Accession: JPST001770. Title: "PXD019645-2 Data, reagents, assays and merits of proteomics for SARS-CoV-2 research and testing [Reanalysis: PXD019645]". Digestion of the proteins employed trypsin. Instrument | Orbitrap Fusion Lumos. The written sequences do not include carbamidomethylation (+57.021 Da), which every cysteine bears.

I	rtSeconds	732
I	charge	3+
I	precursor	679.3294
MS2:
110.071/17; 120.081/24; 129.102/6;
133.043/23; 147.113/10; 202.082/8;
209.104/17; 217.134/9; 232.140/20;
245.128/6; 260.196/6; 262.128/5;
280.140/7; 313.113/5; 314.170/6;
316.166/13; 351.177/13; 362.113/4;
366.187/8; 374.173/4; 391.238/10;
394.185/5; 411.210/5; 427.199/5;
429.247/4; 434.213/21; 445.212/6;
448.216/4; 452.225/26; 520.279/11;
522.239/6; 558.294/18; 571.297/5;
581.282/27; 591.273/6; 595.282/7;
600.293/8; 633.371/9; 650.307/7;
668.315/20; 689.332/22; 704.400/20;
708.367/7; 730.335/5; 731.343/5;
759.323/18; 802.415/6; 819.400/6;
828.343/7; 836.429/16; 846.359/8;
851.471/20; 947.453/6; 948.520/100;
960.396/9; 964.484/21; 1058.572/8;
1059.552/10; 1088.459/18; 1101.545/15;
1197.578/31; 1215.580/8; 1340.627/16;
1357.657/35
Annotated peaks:
110.071: H immonium
120.081: F immonium
129.102: y(1)-H2O
133.043: C(cam) immonium
147.113: y(1)
202.082: int(SN)
209.104: b(2)
217.134: int(PF-CO)
245.128: int(PF)
260.196: y(2)
262.128: b(3)-H2O
280.140: b(3)
314.170: int(ALE)
316.166: int(PFA)
351.177: b(4)
362.113: int(CSN)
374.173: int(LEM)
391.238: y(3)
429.247: int(PFAL)
434.213: b(5)-H2O
445.212: int(ALEM)
452.225: b(5)
520.279: y(4)
558.294: int(PFALE)
581.282: b(6)-H2O
689.332: int(PFALEM)
704.400: y(6)
759.323: b(7)
828.343: b(8)-H2O
846.359: b(8)
851.471: y(7)
948.520: y(8)
960.396: b(9)
1058.572: y(9)-H2O
1059.552: y(9)-NH3
1088.459: b(10)
Likeliest peptide: HAAATFCSNQPFALEMIK
Match confidence: high
Mods: only the fixed ones | Molecular formula: C90H138N24O26S2 | Matched intensity: 65% | Backbone bonds with an ion: 14 of 17 | Order taken from the database: H1-A2, F6-C7, A13-L14